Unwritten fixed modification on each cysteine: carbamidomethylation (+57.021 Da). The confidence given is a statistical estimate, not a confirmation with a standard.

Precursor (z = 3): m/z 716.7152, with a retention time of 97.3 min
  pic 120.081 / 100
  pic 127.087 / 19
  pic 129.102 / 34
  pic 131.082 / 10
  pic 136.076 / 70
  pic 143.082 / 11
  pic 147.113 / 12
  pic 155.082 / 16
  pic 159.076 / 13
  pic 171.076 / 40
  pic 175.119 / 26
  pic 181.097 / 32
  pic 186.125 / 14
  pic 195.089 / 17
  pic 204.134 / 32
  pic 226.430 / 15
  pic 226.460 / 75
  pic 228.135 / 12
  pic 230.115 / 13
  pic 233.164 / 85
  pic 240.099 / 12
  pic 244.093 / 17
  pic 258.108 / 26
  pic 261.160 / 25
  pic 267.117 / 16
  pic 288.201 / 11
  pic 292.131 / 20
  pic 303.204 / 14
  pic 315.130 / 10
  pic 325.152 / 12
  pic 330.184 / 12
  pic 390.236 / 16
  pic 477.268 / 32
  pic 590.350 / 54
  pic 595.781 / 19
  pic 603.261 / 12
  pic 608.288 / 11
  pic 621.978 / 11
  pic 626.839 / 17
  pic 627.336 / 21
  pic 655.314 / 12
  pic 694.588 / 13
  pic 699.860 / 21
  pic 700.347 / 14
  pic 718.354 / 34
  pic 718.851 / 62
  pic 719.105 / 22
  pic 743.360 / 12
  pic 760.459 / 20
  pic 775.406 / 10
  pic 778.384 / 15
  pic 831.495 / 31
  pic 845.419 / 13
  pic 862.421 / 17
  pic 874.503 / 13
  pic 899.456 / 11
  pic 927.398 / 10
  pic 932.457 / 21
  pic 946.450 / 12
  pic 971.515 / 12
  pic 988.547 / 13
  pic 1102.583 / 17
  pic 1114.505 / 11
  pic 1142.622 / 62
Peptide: FLSASINEALNNNGILSSVGK
Estimated probability: 0.99
Competing matches: n/a
Elemental formula: C93H154N26O32
Mass error: +0.7 ppm
Intensity explained: 37%
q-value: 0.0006
Measured neutral mass: 2147.124 Da
Residues the ladder does not order: F1-L2, S3-E8, A9-L10, G14-I15
Peak assignments:
* 120.081 = immonium F
* 233.164 = a2
* 590.350 = y6
* 129.102 = y1-H2O
* 204.134 = y2
* 477.268 = y5
* 261.160 = b2
* 699.860 = y14-NH3++
* 760.459 = y8
* 862.421 = b8
* 1102.583 = y11
* 390.236 = y4
* 186.125 = y2-H2O
* 303.204 = y3
* 874.503 = y9
* 988.547 = y10
* 330.184 = b3-H2O
* 971.515 = y10-NH3
* 147.113 = y1
* 315.130 = int(NEA)

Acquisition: Source organism: Homo sapiens. Sample conditions: material: decellularized placental extracellular matrix. The proteins underwent trypsin digestion. Instrument for these spectra: Orbitrap Exploris 480.